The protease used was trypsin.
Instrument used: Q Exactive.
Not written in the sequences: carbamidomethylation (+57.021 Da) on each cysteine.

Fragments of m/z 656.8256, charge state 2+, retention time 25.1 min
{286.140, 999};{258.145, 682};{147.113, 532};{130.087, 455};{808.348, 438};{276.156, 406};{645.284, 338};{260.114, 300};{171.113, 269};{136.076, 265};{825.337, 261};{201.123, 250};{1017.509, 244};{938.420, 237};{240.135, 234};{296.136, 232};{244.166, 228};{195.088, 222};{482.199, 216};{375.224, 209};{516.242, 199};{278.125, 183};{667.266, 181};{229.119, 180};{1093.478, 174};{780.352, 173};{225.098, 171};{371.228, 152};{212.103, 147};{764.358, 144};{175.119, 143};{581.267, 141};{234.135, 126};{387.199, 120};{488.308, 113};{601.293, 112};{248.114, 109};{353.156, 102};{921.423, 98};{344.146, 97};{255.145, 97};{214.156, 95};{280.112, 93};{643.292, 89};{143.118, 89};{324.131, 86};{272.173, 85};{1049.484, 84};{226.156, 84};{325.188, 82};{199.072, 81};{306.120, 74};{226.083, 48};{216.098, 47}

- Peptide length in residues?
  The peptide has 12 residues.

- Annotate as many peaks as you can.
  147.113 → y1
276.156 → y2
375.224 → y3
488.308 → y4
1017.509 → y9
296.136 → b3
353.156 → b4
482.199 → b5
581.267 → b6
825.337 → b8
938.420 → b9
130.087 → y1-NH3
258.145 → y2-H2O
278.125 → b3-H2O
286.140 → int(GEV)
306.120 → int(HGE-H2O)
324.131 → int(HGE)
344.146 → int(VED)

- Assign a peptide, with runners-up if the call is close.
  * ASHGEVEDLVEK	confident

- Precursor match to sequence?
  Calculation gives m/z 656.8226, hence an error of +4.6 ppm.

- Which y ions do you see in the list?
  y1, y2, y3, y4 and y9.

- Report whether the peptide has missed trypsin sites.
  The peptide contains none.